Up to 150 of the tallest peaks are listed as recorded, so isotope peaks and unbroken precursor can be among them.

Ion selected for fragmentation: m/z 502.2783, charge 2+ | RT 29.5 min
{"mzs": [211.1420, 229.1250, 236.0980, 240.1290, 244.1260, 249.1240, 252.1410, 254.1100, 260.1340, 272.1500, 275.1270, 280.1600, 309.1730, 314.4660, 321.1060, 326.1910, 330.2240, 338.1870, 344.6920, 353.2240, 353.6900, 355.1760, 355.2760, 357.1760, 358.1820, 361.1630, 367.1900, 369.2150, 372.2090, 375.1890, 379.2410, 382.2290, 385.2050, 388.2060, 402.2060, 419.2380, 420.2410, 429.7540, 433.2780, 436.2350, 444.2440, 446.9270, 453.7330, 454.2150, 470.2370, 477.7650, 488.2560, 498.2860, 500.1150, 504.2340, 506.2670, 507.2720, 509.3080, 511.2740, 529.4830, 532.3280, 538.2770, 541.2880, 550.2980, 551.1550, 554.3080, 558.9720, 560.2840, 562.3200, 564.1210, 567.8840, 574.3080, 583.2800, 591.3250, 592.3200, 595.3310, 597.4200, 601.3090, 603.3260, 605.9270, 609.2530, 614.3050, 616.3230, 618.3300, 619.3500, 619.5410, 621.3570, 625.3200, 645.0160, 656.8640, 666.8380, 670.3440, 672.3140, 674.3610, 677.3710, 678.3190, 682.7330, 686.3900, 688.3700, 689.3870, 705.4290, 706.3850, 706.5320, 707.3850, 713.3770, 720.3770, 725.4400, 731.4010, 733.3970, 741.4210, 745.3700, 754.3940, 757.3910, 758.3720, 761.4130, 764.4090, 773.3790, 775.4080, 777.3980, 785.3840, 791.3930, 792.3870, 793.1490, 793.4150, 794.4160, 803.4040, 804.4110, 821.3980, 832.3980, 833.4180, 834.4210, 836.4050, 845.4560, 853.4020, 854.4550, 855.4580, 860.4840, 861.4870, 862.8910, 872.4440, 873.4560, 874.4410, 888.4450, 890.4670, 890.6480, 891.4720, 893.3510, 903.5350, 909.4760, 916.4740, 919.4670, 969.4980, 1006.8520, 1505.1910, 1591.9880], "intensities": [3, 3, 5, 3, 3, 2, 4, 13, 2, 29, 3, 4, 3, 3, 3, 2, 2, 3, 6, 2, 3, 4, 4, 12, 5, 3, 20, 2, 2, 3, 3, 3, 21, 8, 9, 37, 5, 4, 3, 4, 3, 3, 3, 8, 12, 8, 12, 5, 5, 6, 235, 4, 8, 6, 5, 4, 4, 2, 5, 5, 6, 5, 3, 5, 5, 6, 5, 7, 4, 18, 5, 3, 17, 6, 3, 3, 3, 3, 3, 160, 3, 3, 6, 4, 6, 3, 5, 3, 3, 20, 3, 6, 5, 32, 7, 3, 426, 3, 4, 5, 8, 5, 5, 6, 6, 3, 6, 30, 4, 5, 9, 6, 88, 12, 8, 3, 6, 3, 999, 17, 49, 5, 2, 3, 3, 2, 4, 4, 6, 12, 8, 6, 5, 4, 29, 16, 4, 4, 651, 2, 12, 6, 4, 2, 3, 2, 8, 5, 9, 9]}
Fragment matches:
ion	m/z
y(4)	506.27
y(5) +L	619.35
y(6) +S	706.39
y(7) +S	793.42
y(8) +P	890.47
b(2) +LP	211.14
b(4) +SS	385.21
y(4)-H2O	488.26
y(6)-H2O	688.37
y(7)-H2O	775.41
y(4) isotope	507.27
y(6) isotope	707.39
y(7) isotope	794.42
y(8) isotope	891.47
Putative IDs:
- LPSSLM[Oxidation]LLN (tentative, 50%)
- LPSSIVQM[Oxidation]L (doubtful, 35%)
The evidence is split between these peptides.

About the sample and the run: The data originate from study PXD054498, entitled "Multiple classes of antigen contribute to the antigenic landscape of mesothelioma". Sampled organism(s): Homo sapiens. Recorded for this sample: material: pleural effusion cells; clinical group: epithelioid malignant pleural mesothelioma; extract: HLA class I peptides (W6/32 immunoprecipitation). The peptides went into the measurement without being digested by a protease. What were the spectra measured on? Bruker Daltonics timsTOF series.